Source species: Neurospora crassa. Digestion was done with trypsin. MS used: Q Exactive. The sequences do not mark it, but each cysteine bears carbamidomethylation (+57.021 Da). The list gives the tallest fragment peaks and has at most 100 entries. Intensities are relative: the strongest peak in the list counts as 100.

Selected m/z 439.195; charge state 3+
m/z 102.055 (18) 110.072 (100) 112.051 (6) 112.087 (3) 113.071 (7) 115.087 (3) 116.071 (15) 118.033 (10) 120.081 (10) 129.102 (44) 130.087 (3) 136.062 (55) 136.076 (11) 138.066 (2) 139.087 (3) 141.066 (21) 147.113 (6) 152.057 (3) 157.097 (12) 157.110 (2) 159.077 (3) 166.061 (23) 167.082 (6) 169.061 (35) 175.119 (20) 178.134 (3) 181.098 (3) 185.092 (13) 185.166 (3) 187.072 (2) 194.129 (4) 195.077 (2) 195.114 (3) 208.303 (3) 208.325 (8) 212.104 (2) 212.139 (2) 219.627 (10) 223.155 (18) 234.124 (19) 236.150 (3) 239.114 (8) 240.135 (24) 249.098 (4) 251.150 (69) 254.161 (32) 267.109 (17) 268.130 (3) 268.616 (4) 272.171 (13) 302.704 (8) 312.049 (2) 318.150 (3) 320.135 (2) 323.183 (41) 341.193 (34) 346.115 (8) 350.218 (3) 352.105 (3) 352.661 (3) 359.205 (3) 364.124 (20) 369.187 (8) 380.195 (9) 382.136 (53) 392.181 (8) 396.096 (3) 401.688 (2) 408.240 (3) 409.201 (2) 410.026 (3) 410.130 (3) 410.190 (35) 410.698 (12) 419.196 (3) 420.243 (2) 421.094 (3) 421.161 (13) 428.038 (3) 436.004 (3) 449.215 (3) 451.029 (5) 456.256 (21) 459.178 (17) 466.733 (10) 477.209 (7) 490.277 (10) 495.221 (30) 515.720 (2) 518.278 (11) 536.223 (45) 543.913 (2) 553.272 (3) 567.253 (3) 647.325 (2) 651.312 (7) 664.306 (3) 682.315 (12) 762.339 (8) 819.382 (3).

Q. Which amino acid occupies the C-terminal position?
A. Residue: proline (P).

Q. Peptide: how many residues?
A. Length: 11 residues.

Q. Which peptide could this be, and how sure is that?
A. {"EGVLHEDPRS[Phospho]P": "99%"}

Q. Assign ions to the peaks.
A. a1 (102.06) | imm. H (110.07) | imm. R-NH3 (112.09) | y1 (116.07) | a2 (159.08) | b2-H2O (169.06) | y2-H3PO4 (185.09) | b2 (187.07) | y4-H3PO4++ (219.63) | b3-H2O (268.13) | y4++ (268.62) | y3-H3PO4 (341.19) | internal-VLH (350.22) | internal-DPR (369.19) | internal-LHE (380.20) | y6-NH3++ (382.14) | y7-H3PO4++ (410.19) | y3-H2O (421.16) | y7++ (459.18) | y8-H3PO4++ (466.73) | internal-LHED (495.22) | y8++ (515.72) | b5-H2O (518.28) | y4 (536.22) | y5-H3PO4 (553.27) | y6-H3PO4 (682.32) | b7-H2O (762.34) | y7-H3PO4 (819.38)

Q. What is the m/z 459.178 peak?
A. At m/z 459.178: y7++, corresponding to the last 7 residues (HEDPRSP), charge 2+.

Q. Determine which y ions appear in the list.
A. y1, y4, y7 and y8.

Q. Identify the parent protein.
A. RPEL repeat protein (NCU02453, V5IMH6), residues 116 to 126.